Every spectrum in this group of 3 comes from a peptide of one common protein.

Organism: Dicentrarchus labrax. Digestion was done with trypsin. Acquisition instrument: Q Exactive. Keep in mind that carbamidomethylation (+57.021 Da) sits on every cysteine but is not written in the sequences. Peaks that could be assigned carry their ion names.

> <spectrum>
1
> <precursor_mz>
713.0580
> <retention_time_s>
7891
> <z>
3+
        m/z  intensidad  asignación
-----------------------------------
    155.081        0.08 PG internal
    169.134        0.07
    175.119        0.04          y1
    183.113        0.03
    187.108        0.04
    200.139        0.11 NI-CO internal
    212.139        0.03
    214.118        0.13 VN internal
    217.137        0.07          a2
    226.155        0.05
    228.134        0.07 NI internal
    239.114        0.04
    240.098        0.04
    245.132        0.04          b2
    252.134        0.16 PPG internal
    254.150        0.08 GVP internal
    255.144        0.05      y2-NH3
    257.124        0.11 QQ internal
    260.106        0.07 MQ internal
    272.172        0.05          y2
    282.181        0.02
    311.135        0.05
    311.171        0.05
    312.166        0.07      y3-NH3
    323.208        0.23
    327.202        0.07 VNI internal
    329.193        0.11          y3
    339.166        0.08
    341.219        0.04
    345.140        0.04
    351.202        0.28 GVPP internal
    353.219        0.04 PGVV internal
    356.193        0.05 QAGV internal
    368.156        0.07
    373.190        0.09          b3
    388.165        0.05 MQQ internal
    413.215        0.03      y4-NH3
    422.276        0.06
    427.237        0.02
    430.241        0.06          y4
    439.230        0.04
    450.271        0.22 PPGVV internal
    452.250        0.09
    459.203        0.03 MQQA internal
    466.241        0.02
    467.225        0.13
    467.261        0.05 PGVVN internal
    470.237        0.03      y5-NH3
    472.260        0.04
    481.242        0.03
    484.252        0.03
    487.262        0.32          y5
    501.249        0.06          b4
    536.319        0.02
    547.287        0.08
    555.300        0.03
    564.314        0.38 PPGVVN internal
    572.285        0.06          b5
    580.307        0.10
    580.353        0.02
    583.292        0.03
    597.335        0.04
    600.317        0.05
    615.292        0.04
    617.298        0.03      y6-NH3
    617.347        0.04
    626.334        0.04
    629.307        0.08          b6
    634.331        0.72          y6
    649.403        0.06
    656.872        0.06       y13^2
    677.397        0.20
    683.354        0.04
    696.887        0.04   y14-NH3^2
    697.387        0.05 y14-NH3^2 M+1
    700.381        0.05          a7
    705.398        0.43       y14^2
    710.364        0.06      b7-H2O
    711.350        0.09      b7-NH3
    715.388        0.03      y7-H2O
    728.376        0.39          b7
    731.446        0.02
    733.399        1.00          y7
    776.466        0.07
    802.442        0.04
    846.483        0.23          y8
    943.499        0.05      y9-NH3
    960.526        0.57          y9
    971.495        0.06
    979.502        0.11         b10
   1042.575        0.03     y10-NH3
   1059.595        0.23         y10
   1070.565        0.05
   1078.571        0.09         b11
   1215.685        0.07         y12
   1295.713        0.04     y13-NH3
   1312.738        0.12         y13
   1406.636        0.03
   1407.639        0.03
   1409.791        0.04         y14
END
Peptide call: LMQQAGVPPGVVNIVFGTGPR (99%)

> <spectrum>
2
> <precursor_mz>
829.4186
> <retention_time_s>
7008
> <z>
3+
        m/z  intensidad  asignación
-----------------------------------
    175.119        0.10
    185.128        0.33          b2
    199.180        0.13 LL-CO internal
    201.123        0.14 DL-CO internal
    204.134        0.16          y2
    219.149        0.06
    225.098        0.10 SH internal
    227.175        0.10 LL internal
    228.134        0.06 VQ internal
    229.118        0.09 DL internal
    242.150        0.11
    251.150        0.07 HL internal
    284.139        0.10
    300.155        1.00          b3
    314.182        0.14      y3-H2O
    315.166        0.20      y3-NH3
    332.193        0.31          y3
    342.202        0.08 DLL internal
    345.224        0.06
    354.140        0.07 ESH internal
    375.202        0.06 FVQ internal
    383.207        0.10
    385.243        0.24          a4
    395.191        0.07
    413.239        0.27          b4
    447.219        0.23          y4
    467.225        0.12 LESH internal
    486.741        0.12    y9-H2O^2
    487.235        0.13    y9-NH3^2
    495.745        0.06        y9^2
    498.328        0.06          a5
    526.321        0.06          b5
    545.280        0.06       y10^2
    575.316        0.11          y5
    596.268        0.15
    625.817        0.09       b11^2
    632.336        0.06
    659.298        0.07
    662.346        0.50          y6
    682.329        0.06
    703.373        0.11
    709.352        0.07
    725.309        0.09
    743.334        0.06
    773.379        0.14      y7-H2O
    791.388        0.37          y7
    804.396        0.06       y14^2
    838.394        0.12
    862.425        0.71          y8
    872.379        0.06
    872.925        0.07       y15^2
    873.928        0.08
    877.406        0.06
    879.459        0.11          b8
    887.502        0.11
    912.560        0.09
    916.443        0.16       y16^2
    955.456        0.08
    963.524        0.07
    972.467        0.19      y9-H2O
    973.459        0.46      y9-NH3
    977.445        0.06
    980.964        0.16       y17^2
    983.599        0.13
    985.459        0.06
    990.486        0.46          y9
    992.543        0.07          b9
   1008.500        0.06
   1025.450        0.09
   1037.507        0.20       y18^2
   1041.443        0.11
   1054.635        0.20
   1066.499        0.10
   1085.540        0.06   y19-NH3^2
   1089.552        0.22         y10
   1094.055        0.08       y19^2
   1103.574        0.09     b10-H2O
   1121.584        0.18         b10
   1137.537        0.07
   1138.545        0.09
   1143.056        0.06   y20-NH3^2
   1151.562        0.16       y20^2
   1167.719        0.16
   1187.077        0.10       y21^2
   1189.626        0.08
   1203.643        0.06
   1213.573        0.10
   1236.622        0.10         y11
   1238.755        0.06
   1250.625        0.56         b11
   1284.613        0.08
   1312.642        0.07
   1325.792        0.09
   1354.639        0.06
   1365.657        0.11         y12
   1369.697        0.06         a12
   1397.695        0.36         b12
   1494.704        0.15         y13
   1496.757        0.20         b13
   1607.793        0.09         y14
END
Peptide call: LADLLESHLEEFVQAESKDQGK (99%)

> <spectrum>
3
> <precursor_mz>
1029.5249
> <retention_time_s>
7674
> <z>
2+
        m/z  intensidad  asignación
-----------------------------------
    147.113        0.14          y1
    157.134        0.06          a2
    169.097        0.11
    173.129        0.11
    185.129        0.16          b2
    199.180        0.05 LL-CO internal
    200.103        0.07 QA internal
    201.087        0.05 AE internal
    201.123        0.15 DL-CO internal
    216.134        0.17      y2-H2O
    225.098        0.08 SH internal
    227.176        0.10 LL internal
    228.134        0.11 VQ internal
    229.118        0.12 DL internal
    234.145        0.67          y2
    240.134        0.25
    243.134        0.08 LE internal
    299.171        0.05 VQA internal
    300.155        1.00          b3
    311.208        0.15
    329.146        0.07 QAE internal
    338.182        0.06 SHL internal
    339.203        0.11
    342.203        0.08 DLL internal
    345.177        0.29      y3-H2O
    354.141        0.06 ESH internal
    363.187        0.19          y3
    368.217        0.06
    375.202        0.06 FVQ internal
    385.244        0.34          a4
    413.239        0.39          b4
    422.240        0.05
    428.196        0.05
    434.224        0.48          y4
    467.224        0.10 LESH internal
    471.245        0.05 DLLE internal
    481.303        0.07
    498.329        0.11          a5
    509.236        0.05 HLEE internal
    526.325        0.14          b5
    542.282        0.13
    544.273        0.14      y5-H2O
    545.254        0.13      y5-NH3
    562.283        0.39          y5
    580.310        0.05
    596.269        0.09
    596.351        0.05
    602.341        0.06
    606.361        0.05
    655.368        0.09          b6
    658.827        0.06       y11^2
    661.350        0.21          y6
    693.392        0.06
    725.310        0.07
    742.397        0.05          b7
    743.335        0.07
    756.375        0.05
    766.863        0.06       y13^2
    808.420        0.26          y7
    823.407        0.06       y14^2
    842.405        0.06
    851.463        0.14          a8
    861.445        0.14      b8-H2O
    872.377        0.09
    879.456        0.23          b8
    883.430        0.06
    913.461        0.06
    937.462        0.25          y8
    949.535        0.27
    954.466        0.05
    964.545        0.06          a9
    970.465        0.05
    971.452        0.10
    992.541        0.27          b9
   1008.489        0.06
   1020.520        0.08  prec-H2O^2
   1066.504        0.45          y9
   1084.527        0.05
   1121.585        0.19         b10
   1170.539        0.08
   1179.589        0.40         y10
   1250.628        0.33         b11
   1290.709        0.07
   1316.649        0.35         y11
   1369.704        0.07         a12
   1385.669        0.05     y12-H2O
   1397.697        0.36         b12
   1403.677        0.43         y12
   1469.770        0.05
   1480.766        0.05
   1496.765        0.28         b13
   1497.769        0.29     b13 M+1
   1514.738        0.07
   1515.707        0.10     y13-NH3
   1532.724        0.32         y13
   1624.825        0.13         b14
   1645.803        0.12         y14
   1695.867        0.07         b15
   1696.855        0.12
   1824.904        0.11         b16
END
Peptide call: LADLLESHLEEFVQAESK (99%)

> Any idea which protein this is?
2-aminomuconic semialdehyde dehydrogenase (aldh8a1, A0A8C4E694).

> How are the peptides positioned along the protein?
LADLLESHLEEFVQAESK (75-92), LADLLESHLEEFVQAESKDQGK (75-96), LMQQAGVPPGVVNIVFGTGPR (192-212).

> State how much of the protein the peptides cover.
43 of 486 residues (9%).